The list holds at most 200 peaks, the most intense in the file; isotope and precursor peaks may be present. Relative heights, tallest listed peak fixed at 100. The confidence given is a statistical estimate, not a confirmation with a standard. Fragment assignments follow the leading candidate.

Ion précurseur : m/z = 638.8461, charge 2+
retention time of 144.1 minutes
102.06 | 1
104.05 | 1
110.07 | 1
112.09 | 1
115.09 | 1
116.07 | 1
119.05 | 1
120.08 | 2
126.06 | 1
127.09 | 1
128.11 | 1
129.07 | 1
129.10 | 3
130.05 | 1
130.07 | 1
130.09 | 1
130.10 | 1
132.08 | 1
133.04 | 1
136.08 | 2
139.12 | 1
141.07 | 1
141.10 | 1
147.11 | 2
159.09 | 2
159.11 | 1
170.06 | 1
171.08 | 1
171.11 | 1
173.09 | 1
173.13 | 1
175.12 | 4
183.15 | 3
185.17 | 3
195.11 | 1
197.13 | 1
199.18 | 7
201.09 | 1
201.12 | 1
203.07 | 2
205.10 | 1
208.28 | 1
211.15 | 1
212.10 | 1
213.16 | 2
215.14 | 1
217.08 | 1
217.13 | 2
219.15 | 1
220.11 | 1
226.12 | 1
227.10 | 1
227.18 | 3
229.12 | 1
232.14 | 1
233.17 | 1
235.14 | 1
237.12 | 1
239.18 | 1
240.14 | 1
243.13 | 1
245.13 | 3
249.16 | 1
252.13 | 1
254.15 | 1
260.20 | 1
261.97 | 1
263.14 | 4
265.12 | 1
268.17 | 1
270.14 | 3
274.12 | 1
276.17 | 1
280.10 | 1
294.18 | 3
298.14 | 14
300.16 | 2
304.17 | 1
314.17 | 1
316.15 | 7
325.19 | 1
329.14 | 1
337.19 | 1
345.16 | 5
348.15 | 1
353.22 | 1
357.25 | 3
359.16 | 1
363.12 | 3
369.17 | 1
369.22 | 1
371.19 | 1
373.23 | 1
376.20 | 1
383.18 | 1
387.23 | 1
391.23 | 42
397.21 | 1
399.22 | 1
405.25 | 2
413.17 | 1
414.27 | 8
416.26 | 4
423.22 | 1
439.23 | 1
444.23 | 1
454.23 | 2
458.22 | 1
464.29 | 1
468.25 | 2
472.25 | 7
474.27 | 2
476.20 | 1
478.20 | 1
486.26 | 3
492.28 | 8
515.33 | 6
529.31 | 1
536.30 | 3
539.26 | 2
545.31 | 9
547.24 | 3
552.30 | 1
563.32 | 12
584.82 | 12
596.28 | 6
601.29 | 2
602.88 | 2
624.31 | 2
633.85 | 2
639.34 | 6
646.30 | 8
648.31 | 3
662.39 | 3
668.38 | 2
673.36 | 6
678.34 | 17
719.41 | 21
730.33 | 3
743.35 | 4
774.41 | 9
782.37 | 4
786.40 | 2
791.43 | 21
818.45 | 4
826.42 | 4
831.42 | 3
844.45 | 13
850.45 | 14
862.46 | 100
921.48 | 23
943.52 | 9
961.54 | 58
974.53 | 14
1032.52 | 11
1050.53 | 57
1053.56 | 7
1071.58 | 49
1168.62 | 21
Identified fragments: 147.11 -> y(1) +K, 294.18 -> y(2) +F, 391.23 -> y(3) +P, 492.28 -> y(4) +T, 563.32 -> y(5) +A, 678.34 -> y(6) +D, 791.43 -> y(7) +I, 862.46 -> y(8) +A, 961.54 -> y(9) +V, 203.07 -> b(2) +N[Deamidated]S, 316.15 -> b(3) +I, 486.26 -> b(5) +VA, 129.10 -> y(1)-H2O, 130.09 -> y(1)-NH3, 373.23 -> y(3)-H2O, 474.27 -> y(4)-H2O, 545.31 -> y(5)-H2O, 774.41 -> y(7)-NH3, 423.22 -> y(8)-NH3^2+, 943.52 -> y(9)-H2O, 529.31 -> y(10)-NH3^2+, 298.14 -> b(3)-H2O, 397.21 -> b(4)-H2O, 468.25 -> b(5)-H2O, 171.11 -> internal VA, 173.09 -> internal AT, 173.13 -> internal SI-CO, 185.17 -> internal IV-CO, 201.12 -> internal SI, 213.16 -> internal IV, 217.13 -> internal PF-CO, 245.13 -> internal PF, 252.13 -> internal ATP-H2O, 270.14 -> internal ATP, 371.19 -> internal AIDA, 120.08 -> imm. F
Leading candidate: N[Deamidated]SIVAIDATPFK 98%
Precursor error: +5.1 ppm | Matched intensity: 45% | Cleavages seen: 10 of 11 | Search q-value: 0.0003 | Precursor neutral mass: 1275.678 Da

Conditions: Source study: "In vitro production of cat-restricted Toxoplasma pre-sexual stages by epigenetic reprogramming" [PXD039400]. Species listed for the study: Homo sapiens and Toxoplasma gondii RH. Recorded for this sample: strain: RH AP2XII-1 mAID / AP2XI-2 mAID; material: infected human foreskin fibroblast cells; genotype: AP2XII-1 and AP2XI-2 conditional double knockdown (auxin-inducible degron); treatment: indole-3-acetic acid (AP2 depletion); time: 48 h; medium: DMEM with 10% fetal bovine serum. Cleavage enzyme: trypsin. The instrument used was Q Exactive HF.